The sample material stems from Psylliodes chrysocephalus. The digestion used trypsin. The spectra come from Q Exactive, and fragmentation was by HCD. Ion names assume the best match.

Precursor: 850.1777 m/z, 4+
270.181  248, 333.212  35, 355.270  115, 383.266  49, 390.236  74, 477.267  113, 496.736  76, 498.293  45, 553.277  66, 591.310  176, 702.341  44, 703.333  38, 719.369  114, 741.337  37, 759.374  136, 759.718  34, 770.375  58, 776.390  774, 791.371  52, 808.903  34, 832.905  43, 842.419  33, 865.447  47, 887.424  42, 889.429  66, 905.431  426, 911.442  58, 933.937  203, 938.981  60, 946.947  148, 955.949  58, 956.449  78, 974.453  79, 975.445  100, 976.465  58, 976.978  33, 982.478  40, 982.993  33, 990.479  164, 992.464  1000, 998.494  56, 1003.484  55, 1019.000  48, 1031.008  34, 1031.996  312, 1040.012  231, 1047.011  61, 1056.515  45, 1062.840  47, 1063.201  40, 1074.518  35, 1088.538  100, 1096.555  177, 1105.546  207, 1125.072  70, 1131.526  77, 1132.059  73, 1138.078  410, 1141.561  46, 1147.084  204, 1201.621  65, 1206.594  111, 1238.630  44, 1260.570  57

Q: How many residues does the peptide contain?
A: 32 residues in total.

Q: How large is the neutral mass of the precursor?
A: 3396.682 Da, found by subtracting 1.00728 from the m/z and multiplying the difference by 4.

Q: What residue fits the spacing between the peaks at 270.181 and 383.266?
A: The observed gap, 113.085, agrees with the residue mass of leucine or isoleucine (L/I), 113.084.

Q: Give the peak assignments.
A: 992.46 is y10 | 776.39 is y8 | 905.43 is y9 | 1138.08 is b21-H2O^2 | 270.18 is b3 | 1040.01 is b19^2 | 1105.55 is y11 | 1147.08 is b21^2 | 1096.56 is b20^2 | 591.31 is y6 | 355.27 is a4 | 719.37 is y7 | 477.27 is y5 | 1206.59 is y12 | 975.45 is y10-NH3 | 974.45 is y10-H2O | 496.74 is y10^2 | 390.24 is y4 | 553.28 is y11^2 | 938.98 is b17^2 | 1003.48 is b28^3 | 383.27 is b4 | 865.45 is b16^2 | 498.29 is b5 | 1238.63 is b23-NH3^2 | 702.34 is y7-NH3 | 887.42 is y9-H2O | 333.21 is y3 | 1031.01 is b19-H2O^2 | 808.90 is b15^2

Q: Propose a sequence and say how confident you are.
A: VIGLN[+0.9840]GNIGEERPHEIFSDLTISEGQNSGSVK (prob. 95%)

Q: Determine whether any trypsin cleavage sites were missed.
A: Missed sites: 0.